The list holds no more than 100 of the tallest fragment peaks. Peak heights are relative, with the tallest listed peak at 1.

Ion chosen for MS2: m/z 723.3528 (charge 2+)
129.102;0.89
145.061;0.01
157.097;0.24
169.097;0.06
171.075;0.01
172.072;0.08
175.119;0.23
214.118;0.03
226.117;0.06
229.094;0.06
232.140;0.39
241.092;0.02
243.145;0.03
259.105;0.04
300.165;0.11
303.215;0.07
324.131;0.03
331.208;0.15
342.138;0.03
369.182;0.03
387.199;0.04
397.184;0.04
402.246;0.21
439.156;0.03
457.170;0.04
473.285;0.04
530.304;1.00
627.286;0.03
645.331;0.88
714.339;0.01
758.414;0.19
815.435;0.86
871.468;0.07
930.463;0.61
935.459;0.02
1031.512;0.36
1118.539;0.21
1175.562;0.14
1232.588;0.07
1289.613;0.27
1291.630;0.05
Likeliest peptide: GVGGGSTDGIDGAAVGR
Posterior probability: 99%
Alternative assignments: nothing close
Elemental formula: C57H96N20O24 | Calculated monoisotopic mass: 1444.6906 Da | Error: +0.3 ppm | Matched intensity: 90% | Bonds covered: 15 of 16 | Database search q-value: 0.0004 | Protein: Carnitine O-acetyltransferase, mitochondrial (LMXM_08_29_1310, E9ALU2) | Residues: 343-359 | Species: Leishmania mexicana | Stretches of unproven order: G1-V2
Ions assigned: 129.102 = a2; 145.061 = int. GS; 157.097 = b2; 172.072 = int. GGG; 175.119 = y1; 214.118 = b3; 232.140 = y2; 259.105 = int. GGGS; 331.208 = y3; 397.184 = b6-H2O; 402.246 = y4; 473.285 = y5; 530.304 = y6; 645.331 = y7; 714.339 = parent-H2O(2+); 758.414 = y8; 815.435 = y9; 930.463 = y10; 1031.512 = y11; 1118.539 = y12; 1175.562 = y13; 1232.588 = y14; 1289.613 = y15

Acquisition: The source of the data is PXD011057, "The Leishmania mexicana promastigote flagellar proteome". Species of origin: Leishmania mexicana MHOM/GT/2001/U1103. Sample conditions: run type: fraction series; time: promastigote stage; material: deflagellated cell bodies; extract: detergent-soluble (1% octylglucoside supernatant); fraction: gel slice 3. The protease here was trypsin. Acquired on Q Exactive.